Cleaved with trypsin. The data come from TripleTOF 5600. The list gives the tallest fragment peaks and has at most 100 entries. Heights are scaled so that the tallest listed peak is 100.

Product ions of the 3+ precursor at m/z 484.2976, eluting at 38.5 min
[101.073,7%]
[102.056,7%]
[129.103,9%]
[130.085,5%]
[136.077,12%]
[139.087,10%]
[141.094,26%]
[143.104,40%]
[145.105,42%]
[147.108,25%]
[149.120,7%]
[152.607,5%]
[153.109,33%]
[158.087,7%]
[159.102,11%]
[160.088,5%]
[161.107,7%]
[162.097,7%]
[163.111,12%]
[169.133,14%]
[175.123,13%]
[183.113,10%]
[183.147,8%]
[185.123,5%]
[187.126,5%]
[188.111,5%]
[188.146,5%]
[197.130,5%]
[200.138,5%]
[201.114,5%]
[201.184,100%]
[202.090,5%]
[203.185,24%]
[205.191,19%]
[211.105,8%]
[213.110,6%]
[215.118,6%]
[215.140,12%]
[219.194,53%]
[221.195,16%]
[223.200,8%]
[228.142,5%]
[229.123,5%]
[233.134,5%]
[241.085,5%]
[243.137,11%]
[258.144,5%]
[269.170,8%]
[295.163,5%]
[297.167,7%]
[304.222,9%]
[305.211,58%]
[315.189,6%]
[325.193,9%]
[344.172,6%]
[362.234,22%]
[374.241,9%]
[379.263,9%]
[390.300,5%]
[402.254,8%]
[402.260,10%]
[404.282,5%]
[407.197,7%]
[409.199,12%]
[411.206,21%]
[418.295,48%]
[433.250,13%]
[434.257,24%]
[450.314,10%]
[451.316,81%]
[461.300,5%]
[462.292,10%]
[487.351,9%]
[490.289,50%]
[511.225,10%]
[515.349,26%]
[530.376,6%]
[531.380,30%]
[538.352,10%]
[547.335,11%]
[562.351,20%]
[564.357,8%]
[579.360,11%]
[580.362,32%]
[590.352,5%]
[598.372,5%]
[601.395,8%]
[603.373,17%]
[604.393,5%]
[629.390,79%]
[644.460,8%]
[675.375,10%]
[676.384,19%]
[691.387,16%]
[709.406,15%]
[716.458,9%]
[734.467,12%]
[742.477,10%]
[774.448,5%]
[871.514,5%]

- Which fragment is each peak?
  451.316  y1 +K[iTRAQ8plex]
580.362  y2 +E
709.406  y3 +E
402.260  b1 +[iTRAQ8plex]-P
515.349  b2 +L
629.390  b3 +N
742.477  b4 +L
871.514  b5 +E
562.351  y2-H2O
691.387  y3-H2O
487.351  a2
601.395  a3
102.056  Imm-E
305.211  tag ion

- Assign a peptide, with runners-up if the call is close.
  [iTRAQ8plex]-PLNLEEK[iTRAQ8plex], 0.85 or something else, 0.15

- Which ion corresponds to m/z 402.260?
  m/z 402.260 is labelled b1, which refers to the first residue (P), charge 1+.

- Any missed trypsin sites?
  The peptide contains none.

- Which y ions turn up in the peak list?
  y1, y2 and y3.

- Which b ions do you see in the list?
  b1, b2, b3, b4 and b5.